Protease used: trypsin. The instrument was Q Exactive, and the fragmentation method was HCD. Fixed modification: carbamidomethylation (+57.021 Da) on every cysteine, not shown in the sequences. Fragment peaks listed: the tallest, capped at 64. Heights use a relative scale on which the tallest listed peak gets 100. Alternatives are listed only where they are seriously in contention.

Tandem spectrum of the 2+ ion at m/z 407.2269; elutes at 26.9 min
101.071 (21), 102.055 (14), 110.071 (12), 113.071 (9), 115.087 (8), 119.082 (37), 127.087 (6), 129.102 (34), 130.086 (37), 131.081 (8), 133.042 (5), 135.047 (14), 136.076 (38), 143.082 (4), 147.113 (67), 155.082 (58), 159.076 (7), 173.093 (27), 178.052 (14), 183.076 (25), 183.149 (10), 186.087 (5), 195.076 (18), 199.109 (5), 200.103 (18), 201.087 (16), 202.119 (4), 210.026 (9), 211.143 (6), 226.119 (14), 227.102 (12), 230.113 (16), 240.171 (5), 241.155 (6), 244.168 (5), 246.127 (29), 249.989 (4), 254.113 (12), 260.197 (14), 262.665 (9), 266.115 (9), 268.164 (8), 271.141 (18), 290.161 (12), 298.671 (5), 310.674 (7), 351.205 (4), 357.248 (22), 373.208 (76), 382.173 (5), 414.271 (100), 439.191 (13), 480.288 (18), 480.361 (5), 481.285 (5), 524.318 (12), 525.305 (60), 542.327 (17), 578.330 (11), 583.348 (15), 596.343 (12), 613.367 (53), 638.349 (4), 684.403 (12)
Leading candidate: EAAQGPLK
ID confidence: confident
Modifications: none
Formula: C35H60N10O12
Error: +0.0 ppm
Matched intensity: 61%
Precursor neutral mass: 812.439 Da
Residues whose order the peaks leave open: none
Fragment assignments: 147.113 [y1], 260.197 [y2], 357.248 [y3], 414.271 [y4], 542.327 [y5], 613.367 [y6], 684.403 [y7], 201.087 [b2], 129.102 [y1-H2O], 130.086 [y1-NH3], 525.305 [y5-NH3], 596.343 [y6-NH3], 298.671 [y6-NH3 2+], 183.076 [b2-H2O], 254.113 [b3-H2O], 382.173 [b4-H2O], 439.191 [b5-H2O], 102.055 [a1], 173.093 [a2], 115.087 [AA-CO internal], 127.087 [GP-CO internal], 143.082 [AA internal], 155.082 [GP internal], 183.149 [PL-CO internal], 186.087 [QG internal], 200.103 [AQ internal], 211.143 [PL internal], 268.164 [GPL internal], 271.141 [AAQ internal], 101.071 [imm. Q]